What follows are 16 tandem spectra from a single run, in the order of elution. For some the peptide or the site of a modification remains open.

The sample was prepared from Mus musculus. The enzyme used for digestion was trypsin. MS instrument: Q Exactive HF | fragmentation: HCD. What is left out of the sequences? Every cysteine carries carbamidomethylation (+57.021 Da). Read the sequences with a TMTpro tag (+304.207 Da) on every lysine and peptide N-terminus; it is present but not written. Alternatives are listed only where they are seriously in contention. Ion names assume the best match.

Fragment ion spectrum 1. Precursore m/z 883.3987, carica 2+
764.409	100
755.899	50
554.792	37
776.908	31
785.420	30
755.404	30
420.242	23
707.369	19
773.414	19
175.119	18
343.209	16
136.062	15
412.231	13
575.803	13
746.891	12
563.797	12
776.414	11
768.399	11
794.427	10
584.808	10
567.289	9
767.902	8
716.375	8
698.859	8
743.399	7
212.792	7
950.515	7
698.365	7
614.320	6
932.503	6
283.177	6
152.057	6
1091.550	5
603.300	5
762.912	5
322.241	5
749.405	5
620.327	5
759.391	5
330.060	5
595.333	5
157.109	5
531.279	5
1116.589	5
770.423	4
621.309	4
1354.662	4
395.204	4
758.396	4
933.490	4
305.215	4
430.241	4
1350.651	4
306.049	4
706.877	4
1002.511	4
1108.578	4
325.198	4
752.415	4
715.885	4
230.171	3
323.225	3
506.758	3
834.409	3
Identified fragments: y1-18 (157.109), y1 (175.119), tag ion (305.215), y3-18 (325.198), y3 (343.209), y4-98 (412.231), b1 (420.242), b3 (614.320), b4-18 (752.415), b4 (770.423), parent-98^2 (834.409), b5 (933.490), b6-98 (1002.511)
Sequence: DGHRYS(ph)RS(ph)PAR, probability 0.85; alternatively something unlisted, probability 0.15
Error: +2.6 ppm
From protein: CLK4-associating serine/arginine rich protein (Clasrp, Q8CFC7)
Protein's organism: Mus musculus

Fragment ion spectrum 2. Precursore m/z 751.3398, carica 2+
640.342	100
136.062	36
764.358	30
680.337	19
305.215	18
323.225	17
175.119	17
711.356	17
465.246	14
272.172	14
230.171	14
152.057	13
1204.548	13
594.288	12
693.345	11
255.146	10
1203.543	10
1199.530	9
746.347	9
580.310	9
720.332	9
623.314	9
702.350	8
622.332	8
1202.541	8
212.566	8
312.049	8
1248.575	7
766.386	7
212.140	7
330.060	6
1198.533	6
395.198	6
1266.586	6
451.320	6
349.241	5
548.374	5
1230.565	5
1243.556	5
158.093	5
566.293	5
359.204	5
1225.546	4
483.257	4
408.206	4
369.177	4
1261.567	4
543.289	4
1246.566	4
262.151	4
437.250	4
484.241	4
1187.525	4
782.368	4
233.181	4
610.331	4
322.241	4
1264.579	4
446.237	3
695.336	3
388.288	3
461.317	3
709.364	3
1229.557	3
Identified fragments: y1-17 (158.093), y1 (175.119), y2-17 (255.146), y2 (272.172), tag ion (305.215), y3 (359.204), internal-PPSS (369.177), a1 (437.250), y4 (446.237), b1 (465.246), y5 (543.289), a2 (566.293), b2 (594.288), y6-18 (622.332), y6-17 (623.314), y6 (640.342), b3 (695.336), parent-98^2 (702.350), y7-98 (709.364), b4-98 (764.358)
Sequence: CETS(ph)PPSSPR, probability 0.99
Error: +3.1 ppm

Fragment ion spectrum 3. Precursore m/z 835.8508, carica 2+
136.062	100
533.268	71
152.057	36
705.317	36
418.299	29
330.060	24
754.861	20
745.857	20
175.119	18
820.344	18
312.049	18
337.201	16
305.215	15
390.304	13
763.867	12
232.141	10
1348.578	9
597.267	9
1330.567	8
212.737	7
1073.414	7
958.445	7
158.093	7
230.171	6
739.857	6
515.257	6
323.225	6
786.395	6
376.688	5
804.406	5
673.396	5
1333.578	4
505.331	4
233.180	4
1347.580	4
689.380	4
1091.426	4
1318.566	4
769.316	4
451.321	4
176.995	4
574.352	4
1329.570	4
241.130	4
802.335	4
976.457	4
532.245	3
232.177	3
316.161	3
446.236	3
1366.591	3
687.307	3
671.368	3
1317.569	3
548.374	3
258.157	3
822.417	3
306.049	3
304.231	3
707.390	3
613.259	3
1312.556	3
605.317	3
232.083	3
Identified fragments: y1-17 (158.093), y1 (175.119), y2-64 (258.157), tag ion (305.215), a1 (390.304), b1 (418.299), y4-64 (446.236), b2 (505.331), y5-64 (533.268), b3-98 (574.352), y5 (597.267), b4-98 (689.380), y7-64 (705.317), y7 (769.316), b5-98 (804.406), y8-64 (820.344), b7-98 (976.457)
Sequence: LSS(ph)DDGDSSTM(ox)R, probability 0.90
Error: +2.6 ppm
From protein: Nipped-B-like protein (Nipbl, Q6KCD5)
Protein's organism: Mus musculus

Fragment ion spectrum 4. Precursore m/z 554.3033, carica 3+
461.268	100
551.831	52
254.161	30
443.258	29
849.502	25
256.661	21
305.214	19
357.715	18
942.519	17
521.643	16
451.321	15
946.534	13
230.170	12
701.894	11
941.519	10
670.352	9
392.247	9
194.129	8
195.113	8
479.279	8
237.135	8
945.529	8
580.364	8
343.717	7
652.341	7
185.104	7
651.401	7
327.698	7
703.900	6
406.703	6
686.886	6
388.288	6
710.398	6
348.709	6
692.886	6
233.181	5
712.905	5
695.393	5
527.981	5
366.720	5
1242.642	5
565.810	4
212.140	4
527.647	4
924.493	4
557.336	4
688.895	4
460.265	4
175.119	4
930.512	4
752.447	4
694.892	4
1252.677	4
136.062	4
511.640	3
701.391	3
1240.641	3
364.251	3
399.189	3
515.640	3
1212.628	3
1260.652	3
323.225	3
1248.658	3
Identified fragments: internal-PR (254.161), tag ion (305.214), b4-98^2 (357.715), a1 (364.251), b1 (392.247), internal-PTAE (399.189), b4^2 (406.703), y1 (451.321), b2-98 (461.268), parent-98^3 (521.643), y7^2 (551.831), y2 (580.364), y3 (651.401), internal-PRPTAE (652.341), y4 (752.447), y5 (849.502)
Sequence: SS(ph)PRPTAEK, probability 0.99
Error: +2.3 ppm
From protein: AF4/FMR2 family member 4 (Aff4, Q9ESC8)
Protein's organism: Mus musculus

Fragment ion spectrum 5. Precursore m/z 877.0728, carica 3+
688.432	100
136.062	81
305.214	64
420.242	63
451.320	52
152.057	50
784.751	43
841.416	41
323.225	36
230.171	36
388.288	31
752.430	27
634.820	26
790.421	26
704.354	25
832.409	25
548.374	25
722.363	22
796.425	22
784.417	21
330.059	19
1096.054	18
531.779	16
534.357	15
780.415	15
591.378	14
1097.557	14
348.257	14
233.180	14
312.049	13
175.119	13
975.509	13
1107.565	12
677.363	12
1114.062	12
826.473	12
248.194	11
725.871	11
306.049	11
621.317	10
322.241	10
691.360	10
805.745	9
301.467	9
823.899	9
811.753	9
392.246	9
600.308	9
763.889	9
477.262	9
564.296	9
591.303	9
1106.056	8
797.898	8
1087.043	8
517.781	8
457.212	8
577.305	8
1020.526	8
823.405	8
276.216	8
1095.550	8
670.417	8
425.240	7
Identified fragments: tag ion (305.214), a1 (392.246), b1 (420.242), y1 (451.320), b2 (477.262), b8^2 (531.779), y2-64 (534.357), b3 (564.296), b9-18^2 (591.303), y3-64 (591.378), b9^2 (600.308), b4 (621.317), b10-98^2 (634.820), y4-64 (688.432), b11-98^2 (691.360), b5-18 (704.354), b5 (722.363), y4 (752.430)
Sequence: DGSGTPSRHS(ph)LSGSS(ph)PGM(ox)K, probability 0.45; alternatively DGSGTPSRHS(ph)LS(ph)GSSPGM(ox)K, probability 0.25; alternatively DGSGTPSRHS(ph)LSGS(ph)SPGM(ox)K, probability 0.20; alternatively something unlisted, probability 0.10
Same sequence; the site is what is uncertain.
From protein: Serine/arginine repetitive matrix protein 2 (Srrm2, Q8BTI8)
Protein's organism: Mus musculus

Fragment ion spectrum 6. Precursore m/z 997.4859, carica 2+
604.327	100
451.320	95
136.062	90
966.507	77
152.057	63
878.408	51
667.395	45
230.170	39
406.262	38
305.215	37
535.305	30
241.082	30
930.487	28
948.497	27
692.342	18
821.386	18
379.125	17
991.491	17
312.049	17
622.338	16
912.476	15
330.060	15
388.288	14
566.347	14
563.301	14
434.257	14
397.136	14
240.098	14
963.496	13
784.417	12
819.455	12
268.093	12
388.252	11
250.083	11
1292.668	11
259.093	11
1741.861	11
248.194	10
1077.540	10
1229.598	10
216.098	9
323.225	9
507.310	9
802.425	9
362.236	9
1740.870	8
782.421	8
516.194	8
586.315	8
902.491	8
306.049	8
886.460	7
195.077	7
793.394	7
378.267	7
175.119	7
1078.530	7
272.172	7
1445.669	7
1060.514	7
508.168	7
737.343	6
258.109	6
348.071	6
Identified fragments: tag ion (305.215), a1 (378.267), b1 (406.262), y1 (451.320), a2 (507.310), internal-PSDTD (516.194), b2 (535.305), y2 (566.347), b3-98 (604.327), y3 (667.395), y4 (782.421), b5-98 (802.425), b6-98 (930.487), parent-98^2 (948.497), y6 (966.507), y7-17 (1077.540), b9-98 (1229.598), y9 (1292.668), b11-98 (1445.669)
Sequence: TES(ph)PTQPSDTDK, probability 0.80; alternatively TESPT(ph)QPSDTDK, probability 0.15
Same sequence; the site is what is uncertain.
From protein: U3 small nucleolar RNA-associated protein 15 homolog (Utp15, Q8C7V3)
Protein's organism: Mus musculus

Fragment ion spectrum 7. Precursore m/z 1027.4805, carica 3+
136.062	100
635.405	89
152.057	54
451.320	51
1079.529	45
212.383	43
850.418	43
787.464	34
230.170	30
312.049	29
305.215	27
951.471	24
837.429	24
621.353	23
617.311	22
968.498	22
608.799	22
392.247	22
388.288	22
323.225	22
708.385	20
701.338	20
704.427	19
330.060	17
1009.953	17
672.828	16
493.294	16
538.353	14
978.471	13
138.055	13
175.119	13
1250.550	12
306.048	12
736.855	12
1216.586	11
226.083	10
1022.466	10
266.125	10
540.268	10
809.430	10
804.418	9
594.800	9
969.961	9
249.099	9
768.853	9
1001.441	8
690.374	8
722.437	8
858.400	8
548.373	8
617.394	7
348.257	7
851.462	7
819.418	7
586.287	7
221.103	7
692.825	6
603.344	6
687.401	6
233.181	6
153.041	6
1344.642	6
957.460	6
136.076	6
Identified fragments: internal-QH (266.125), tag ion (305.215), b1 (392.247), y1 (451.320), b2 (493.294), y2 (538.353), b3-18 (603.344), b8^2 (608.799), y3-18 (617.394), b3 (621.353), y3 (635.405), b9^2 (672.828), b4-18 (690.374), b10-17^2 (692.825), b10^2 (701.338), y4-98 (704.427), b4 (708.385), b11^2 (736.855), a5 (809.430), b5-18 (819.418), b5 (837.429), y5-98 (851.462), b13^2 (858.400), b6 (951.471), y15^2 (1001.441), b16^2 (1009.953), b7 (1079.529), b8 (1216.586), b9 (1344.642)
Sequence: STQSENQHQGAQDTSDLM(ox)S(ph)PSK, probability 0.95
Error: +4.7 ppm
From protein: Integrator complex subunit 10 (Ints10, Q8K2A7)
Protein's organism: Mus musculus

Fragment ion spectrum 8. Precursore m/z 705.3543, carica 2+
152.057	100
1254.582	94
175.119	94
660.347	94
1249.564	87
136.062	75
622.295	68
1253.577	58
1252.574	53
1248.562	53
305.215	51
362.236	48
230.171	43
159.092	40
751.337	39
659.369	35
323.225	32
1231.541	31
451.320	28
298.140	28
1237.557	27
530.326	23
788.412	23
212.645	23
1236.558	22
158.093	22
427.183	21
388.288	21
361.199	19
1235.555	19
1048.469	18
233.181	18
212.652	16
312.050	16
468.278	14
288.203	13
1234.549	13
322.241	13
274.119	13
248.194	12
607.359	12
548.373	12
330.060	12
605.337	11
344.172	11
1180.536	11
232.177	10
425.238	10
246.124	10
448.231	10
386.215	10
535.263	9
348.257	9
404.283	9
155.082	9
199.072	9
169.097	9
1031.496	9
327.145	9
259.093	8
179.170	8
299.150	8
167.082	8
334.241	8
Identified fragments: y1-17 (158.093), immonium W (159.092), y1 (175.119), internal-PAE (298.140), tag ion (305.215), a1 (334.241), y2-17 (344.172), y2 (361.199), b1 (362.236), internal-PAEE (427.183), y3 (448.231), b3 (530.326), y4 (535.263), y5 (622.295), b4 (659.369), y6 (751.337), b5 (788.412), b8-18 (1031.496), y9 (1048.469)
Sequence: GPAEESSSWR, probability 0.99
Error: +2.3 ppm
From protein: Eukaryotic translation initiation factor 3 subunit A (Eif3a, P23116)
Protein's organism: Mus musculus

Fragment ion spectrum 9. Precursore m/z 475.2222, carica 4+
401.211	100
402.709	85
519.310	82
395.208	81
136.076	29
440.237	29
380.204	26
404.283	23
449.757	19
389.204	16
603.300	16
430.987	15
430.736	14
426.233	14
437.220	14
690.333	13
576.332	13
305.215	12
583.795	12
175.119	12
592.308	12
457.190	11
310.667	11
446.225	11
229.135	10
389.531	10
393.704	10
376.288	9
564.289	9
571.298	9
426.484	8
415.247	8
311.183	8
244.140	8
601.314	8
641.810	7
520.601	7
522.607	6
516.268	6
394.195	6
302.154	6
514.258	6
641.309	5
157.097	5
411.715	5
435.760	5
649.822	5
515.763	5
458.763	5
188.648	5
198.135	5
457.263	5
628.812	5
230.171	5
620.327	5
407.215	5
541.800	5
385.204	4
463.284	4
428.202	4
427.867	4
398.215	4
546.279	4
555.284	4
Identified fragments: immonium Y (136.076), y1 (175.119), y4-98^2 (229.135), y2-98 (244.140), tag ion (305.215), y5-98^2 (310.667), internal-GPR (311.183), a1 (376.288), y7-98^2 (402.709), b1 (404.283), b5^2 (415.247), b6-98^2 (449.757), y4-98 (457.263), b2 (519.310), b8-98^2 (541.800), b3 (576.332), y5-98 (620.327)
Sequence: VDGPRS(ph)PSYGRS(ph)R, probability 0.95
Error: +1.5 ppm
From protein: Serine/arginine-rich splicing factor 1 (Srsf1, Q6PDM2)
Protein's organism: Mus musculus

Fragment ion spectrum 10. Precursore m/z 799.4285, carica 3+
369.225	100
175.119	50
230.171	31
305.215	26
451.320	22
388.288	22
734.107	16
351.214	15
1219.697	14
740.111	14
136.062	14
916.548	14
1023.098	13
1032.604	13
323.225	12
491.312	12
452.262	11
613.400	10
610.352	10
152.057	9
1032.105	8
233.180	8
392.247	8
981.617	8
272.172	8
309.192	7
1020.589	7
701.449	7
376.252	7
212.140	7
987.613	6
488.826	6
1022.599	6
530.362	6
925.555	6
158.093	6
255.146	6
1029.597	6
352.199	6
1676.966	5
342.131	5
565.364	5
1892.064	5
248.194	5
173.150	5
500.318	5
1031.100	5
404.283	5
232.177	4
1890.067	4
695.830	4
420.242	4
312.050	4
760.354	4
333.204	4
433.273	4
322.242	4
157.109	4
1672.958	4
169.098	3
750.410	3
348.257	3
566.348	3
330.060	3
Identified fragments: y1-18 (157.109), y1-17 (158.093), y1 (175.119), y2-17 (255.146), y2 (272.172), tag ion (305.215), y3-18 (351.214), y3-17 (352.199), y3 (369.225), b1 (392.247), y4-98 (452.262), y6-98^2 (491.312), b5-98^2 (610.352), y6-98 (981.617), b3 (987.613), b5-98 (1219.697)
Sequence: SYKYS(ph)PKT(ph)PPR, probability 0.99
Error: +4.7 ppm
From protein: E3 SUMO-protein ligase RanBP2 (Ranbp2, Q9ERU9)
Protein's organism: Mus musculus

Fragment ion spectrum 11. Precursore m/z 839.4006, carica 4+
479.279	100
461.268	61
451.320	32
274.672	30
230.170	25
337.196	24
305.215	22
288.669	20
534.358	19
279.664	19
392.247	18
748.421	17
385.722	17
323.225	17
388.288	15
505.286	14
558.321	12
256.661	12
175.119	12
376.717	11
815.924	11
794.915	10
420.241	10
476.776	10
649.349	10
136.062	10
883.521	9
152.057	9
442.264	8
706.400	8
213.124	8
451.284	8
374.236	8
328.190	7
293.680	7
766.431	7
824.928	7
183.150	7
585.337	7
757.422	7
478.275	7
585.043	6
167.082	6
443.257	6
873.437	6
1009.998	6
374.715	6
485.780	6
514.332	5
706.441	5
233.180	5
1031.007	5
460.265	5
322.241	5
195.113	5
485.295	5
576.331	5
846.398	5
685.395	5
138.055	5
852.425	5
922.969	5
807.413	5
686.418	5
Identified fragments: y1 (175.119), tag ion (305.215), y7-98^2 (374.715), b1 (392.247), a2 (451.284), b2-18 (461.268), b2 (479.279), y4 (485.295), b3-18 (558.321), b3 (576.331), y7-98 (748.421), y16-98^2 (824.928), y7 (846.398), b6 (883.521)
Sequence: SSPPPLS(ph)GASEVDAGELGSERTPPS(ph)PGRR, probability 0.60; alternatively SSPPPLSGAS(ph)EVDAGELGSERTPPS(ph)PGRR, probability 0.10; alternatively SSPPPLSGASEVDAGELGSERT(ph)PPS(ph)PGRR, probability 0.05; alternatively something unlisted, probability 0.25
Same sequence; the site is what is uncertain.

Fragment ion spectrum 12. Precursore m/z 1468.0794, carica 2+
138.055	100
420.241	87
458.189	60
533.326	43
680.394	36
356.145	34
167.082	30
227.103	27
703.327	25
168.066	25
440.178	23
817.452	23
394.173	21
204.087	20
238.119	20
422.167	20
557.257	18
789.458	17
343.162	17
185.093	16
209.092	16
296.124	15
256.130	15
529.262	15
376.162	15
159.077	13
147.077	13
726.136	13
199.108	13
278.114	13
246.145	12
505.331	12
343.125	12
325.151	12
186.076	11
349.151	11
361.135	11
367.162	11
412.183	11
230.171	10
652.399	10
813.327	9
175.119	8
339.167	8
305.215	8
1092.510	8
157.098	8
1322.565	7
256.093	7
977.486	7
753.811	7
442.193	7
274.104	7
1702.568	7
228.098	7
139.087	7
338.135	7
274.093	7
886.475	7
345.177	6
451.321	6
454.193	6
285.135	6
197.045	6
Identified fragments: y1 (147.077), internal-PSA-18 (238.119), y2 (246.145), internal-ASD-18 (256.093), internal-PSA (256.130), internal-ASD (274.104), tag ion (305.215), internal-PEE-18 (338.135), y3-18 (343.162), internal-PEE (356.145), internal-SASD (361.135), b1 (420.241), internal-PSASD (458.189), a2 (505.331), b2 (533.326), internal-PSASDV (557.257), a3 (652.399), b3 (680.394), y7 (703.327), a4 (789.458), b4 (817.452), b5 (977.486), b6 (1092.510), b8 (1322.565)
Sequence: DIFHCDDDSDEGS(ph)PEEPSASDVQ, probability 0.50; alternatively DIFHCDDDS(ph)DEGSPEEPSASDVQ, probability 0.40
Same sequence; the site is what is uncertain.
From protein: Transcription termination factor 1 (Ttf1, Q62187)
Protein's organism: Mus musculus

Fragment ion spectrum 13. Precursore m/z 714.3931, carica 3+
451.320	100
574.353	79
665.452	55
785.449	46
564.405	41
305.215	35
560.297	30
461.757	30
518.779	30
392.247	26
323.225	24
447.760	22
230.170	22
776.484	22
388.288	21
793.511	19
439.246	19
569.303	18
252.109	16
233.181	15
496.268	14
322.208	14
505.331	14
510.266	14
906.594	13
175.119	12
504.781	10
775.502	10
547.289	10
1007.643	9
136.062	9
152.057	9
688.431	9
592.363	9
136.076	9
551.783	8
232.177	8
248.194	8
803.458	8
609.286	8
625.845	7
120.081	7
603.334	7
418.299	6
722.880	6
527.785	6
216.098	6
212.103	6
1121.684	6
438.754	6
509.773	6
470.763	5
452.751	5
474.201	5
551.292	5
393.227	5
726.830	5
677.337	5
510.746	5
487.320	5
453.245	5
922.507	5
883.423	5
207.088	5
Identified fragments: internal-PN (212.103), internal-NT (216.098), internal-NH (252.109), tag ion (305.215), b1 (392.247), y1 (451.320), b6-98^2 (461.757), b2-18 (487.320), b2 (505.331), b6^2 (510.746), b7-98^2 (518.779), y2 (564.405), b8-98^2 (569.303), b3-98 (574.353), b8-18^2 (609.286), b9-98^2 (625.845), y3 (665.452), internal-PNHNTL (677.337), y4-18 (775.502), y4-17 (776.484), b5-98 (785.449), y4 (793.511), b5 (883.423), y5 (906.594), b6-98 (922.507), y6 (1007.643), y7 (1121.684)
Sequence: SLS(ph)PNHNTLQTLK, probability 0.99
Error: +1.7 ppm
From protein: E3 ubiquitin-protein ligase MYCBP2 (Mycbp2, Q7TPH6)
Protein's organism: Mus musculus

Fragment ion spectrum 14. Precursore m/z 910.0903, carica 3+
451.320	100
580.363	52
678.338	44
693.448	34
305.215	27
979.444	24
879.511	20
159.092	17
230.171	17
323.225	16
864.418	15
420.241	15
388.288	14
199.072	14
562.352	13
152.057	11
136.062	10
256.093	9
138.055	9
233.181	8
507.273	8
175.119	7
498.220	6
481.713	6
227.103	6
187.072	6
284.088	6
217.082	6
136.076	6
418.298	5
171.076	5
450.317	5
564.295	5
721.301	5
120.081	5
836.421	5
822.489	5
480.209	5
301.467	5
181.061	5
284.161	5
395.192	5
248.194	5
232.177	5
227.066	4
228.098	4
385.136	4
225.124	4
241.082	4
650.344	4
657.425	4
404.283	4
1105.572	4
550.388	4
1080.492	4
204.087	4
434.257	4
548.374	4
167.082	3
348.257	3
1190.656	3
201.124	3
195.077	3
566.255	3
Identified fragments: immonium W (159.092), internal-EG (187.072), internal-DT-18 (199.072), internal-DT (217.082), tag ion (305.215), b1 (420.241), y1 (451.320), b2 (507.273), y2-18 (562.352), b3 (564.295), y2 (580.363), a4 (650.344), b4 (678.338), y3 (693.448), y4 (822.489), a5 (836.421), b5 (864.418), y5 (879.511), b6 (979.444), b7 (1080.492), y8-98 (1190.656)
Sequence: DSGNWDTSGSELS(ph)EGELEK, probability 0.55; alternatively DSGNWDTS(ph)GSELSEGELEK, probability 0.25; alternatively DSGNWDTSGS(ph)ELSEGELEK, probability 0.15
Same sequence; the site is what is uncertain.
From protein: Pre-mRNA-processing factor 40 homolog A (Prpf40a, Q9R1C7)
Protein's organism: Mus musculus

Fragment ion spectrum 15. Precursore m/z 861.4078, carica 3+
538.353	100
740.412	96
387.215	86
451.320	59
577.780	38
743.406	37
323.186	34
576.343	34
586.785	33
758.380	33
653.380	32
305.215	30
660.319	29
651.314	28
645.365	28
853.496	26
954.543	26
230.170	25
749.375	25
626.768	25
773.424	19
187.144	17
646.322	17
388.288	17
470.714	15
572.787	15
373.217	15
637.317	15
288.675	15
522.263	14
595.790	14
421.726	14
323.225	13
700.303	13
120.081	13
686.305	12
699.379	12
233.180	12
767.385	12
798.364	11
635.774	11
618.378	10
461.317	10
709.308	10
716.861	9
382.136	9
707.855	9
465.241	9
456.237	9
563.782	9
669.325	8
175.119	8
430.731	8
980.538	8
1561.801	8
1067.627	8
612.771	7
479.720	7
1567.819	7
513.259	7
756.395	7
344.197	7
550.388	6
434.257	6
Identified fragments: immonium F (120.081), b2^2 (288.675), tag ion (305.215), b3-98^2 (323.186), b4-98^2 (387.215), b5-98^2 (430.731), y1 (451.320), b1 (461.317), b5-18^2 (470.714), b5^2 (479.720), y2 (538.353), b2 (576.343), b8-98^2 (635.774), b3-98 (645.365), y3 (653.380), b9-98^2 (709.308), y4 (740.412), b4-98 (773.424), y5 (853.496), y6 (954.543), y7 (1067.627)
Sequence: RDS(ph)QSS(ph)NEFLTISDSK, probability 0.90; alternatively RDS(ph)QS(ph)SNEFLTISDSK, probability 0.10
Same sequence; the site is what is uncertain.
Error: +2.2 ppm
From protein: BMP-2-inducible protein kinase (Bmp2k, Q91Z96)
Protein's organism: Mus musculus

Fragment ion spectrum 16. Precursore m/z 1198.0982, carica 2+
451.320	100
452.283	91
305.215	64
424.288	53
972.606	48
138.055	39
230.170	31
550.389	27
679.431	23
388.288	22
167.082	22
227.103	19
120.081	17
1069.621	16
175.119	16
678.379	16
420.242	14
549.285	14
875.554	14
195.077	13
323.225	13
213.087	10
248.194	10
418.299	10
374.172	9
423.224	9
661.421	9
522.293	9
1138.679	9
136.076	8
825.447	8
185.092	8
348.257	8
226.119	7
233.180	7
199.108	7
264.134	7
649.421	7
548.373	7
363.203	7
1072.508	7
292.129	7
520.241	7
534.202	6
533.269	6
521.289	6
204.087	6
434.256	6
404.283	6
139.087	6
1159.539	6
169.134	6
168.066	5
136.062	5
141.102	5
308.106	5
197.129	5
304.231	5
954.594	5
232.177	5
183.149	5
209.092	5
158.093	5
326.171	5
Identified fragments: immonium F (120.081), internal-SP-18 (167.082), internal-PV-28 (169.134), internal-SP (185.092), internal-PV (197.129), internal-PE-28 (199.108), internal-PE-18 (209.092), internal-PE (227.103), tag ion (305.215), internal-FC (308.106), internal-PVE (326.171), internal-PEF (374.172), internal-PPVE (423.224), a1 (424.288), y1 (451.320), b1 (452.283), internal-PPVEV (522.293), internal-PEFC (534.202), y2 (550.389), y3-18 (661.421), b3 (678.379), y3 (679.431), b4 (825.447), y5 (875.554), y6-18 (954.594), y6 (972.606), b6 (1072.508), y8-98 (1138.679), b7 (1159.539)
Sequence: FPEFCSSPS(ph)PPVEVK, probability 0.95
Error: -0.4 ppm
From protein: Integrator complex subunit 3 (Ints3, Q7TPD0)
Protein's organism: Mus musculus